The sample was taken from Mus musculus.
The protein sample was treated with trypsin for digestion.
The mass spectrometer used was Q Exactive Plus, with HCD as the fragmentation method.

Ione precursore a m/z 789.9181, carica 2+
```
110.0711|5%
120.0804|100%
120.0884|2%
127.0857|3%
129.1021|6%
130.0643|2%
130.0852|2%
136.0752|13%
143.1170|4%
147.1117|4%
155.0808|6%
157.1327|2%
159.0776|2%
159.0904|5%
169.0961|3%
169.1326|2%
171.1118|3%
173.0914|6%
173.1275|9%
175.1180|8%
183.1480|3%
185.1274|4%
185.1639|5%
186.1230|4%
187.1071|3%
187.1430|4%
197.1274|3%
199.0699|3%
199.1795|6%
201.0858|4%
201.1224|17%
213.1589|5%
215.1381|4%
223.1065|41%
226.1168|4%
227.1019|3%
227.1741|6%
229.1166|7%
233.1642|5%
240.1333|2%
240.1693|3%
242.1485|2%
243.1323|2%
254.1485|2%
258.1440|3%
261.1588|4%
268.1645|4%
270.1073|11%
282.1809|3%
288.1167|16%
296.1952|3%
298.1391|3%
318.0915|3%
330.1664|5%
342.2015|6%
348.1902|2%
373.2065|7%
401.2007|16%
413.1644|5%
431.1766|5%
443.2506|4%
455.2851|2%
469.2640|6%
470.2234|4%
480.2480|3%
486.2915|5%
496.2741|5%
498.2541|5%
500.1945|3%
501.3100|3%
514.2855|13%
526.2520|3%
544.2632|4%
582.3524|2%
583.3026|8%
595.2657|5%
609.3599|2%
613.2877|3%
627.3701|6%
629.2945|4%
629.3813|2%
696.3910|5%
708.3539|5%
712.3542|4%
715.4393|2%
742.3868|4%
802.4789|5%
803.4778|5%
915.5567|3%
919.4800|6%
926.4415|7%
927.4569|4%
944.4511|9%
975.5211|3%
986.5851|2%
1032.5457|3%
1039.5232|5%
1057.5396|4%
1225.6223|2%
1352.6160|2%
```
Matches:
  ATDLLLDDSLVSLFG, very strong, 99%
Chemical formula: C71H115N15O25
Theoretical neutral mass: 1577.8189 Da
Mass error: +1.8 ppm
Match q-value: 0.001
Measured neutral mass: 1577.822 Da
Cleavage: one end was not made by the enzyme
Fragment assignments: imm F 120.0804 | y2 223.1065 | SL internal 201.1224 | b4 401.2007 | b3 288.1167 | b5 514.2855 | b3-H2O 270.1073 | SL-CO internal 173.1275 | b9 944.4511 | a4 373.2065 | DL internal 229.1166 | b9-H2O 926.4415 | b2-H2O 155.0808 | LL internal 227.1741 | DLL internal 342.2015 | b6 627.3701 | b2 173.0914 | LL-CO internal 199.1795 | LF-CO internal 233.1642 | a5 486.2915 | LV-CO internal 185.1639 | b10-H2O 1039.5232 | LV internal 213.1589 | b5-H2O 496.2741 | TDL internal 330.1664 | LDDS internal 431.1766 | b7 742.3868 | LF internal 261.1588 | TDLL internal 443.2506 | b10 1057.5396 | VS-H2O internal 169.0961 | VS internal 187.1071 | DDS internal 318.0915 | b6-H2O 609.3599 | DLLL internal 455.2851 | b12-H2O 1225.6223 | SLF internal 348.1902